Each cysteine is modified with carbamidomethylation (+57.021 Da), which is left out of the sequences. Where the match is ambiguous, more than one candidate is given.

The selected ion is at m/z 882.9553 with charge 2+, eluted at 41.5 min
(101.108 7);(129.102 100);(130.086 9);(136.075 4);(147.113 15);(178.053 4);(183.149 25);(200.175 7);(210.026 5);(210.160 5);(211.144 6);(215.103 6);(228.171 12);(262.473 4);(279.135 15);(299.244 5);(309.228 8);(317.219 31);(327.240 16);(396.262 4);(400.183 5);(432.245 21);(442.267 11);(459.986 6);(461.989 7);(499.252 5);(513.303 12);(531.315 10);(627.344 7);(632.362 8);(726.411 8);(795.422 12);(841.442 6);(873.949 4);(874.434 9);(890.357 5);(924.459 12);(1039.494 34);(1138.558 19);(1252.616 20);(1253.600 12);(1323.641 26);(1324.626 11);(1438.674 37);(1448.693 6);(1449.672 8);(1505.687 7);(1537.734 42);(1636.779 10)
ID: KVVDANVDEYTVDGLK
Chance of being right: 99%
Not ruled out: none in contention
Calculated monoisotopic mass: 1763.8941 Da
Error: +1.1 ppm
Bonds covered: 14 of 15
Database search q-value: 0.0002
Precursor neutral mass: 1763.896 Da
Labelled peaks: 147.113 y_1, 317.219 y_3, 432.245 y_4, 531.315 y_5, 632.362 y_6, 795.422 y_7, 924.459 y_8, 1039.494 y_9, 1138.558 y_10, 1252.616 y_11, 1323.641 y_12, 1438.674 y_13, 1537.734 y_14, 228.171 b_2, 327.240 b_3, 442.267 b_4, 513.303 b_5, 627.344 b_6, 726.411 b_7, 841.442 b_8, 1448.693 b_13, 1505.687 b_14, 129.102 y_1-H2O, 130.086 y_1-NH3, 210.160 b_2-H2O, 211.144 b_2-NH3, 309.228 b_3-H2O, 101.108 a_1, 200.175 a_2, 299.244 a_3, 873.949 precursor-H2O++, 874.434 precursor-NH3++, 215.103 internal VD, 400.183 internal VDAN, 136.075 immonium Y

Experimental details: The proteins underwent trypsin digestion. The instrument was Q Exactive, and the fragmentation method was HCD.